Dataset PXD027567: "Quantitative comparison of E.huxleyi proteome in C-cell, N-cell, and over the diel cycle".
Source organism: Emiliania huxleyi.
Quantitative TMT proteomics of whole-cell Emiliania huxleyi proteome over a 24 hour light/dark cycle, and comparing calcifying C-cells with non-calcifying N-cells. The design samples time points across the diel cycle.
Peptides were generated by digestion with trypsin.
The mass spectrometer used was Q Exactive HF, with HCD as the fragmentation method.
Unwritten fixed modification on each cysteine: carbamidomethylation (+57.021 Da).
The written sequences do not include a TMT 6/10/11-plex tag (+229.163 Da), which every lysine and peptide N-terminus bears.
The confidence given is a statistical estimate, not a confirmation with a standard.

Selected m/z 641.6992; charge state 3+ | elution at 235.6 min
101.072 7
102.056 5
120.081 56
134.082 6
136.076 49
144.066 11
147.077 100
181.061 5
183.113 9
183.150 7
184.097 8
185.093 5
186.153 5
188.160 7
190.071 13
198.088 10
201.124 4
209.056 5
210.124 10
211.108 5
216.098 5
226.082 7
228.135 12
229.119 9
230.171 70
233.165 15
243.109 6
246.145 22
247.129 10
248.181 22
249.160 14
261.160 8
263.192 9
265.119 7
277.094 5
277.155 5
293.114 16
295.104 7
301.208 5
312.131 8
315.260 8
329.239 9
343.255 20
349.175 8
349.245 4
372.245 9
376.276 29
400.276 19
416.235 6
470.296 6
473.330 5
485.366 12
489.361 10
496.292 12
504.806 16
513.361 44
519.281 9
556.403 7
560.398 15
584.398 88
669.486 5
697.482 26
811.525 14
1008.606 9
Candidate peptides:
  LGLALNQSVFLYEVQ (99%)
Modifications: only the fixed ones
Chemical formula: C87[13C]4H144N19[15N]O25
Precursor mass error: +2.2 ppm
Share of listed intensity explained: 68%
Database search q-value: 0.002
Order not shown by the fragments: Q7-E13
Annotated peaks: imm Q at 101.072, imm E at 102.056, imm F at 120.081, imm Y at 136.076, y_1 at 147.077, internal-QS-H2O at 198.088, internal-QS at 216.098, y_2-H2O at 228.135, y_2-NH3 at 229.119, intact tag at 230.171, internal-FL-CO at 233.165, internal-NQ at 243.109, y_2 at 246.145, internal-LY-CO at 249.160, internal-FL at 261.160, internal-YE-CO at 265.119, internal-LY at 277.155, internal-YE at 293.114, a_1 at 315.260, b_1 at 343.255, b_2 at 400.276, a_3 at 485.366, b_3 at 513.361, a_4 at 556.403, b_4 at 584.398, a_5 at 669.486, b_5 at 697.482, b_6 at 811.525, b_8-H2O at 1008.606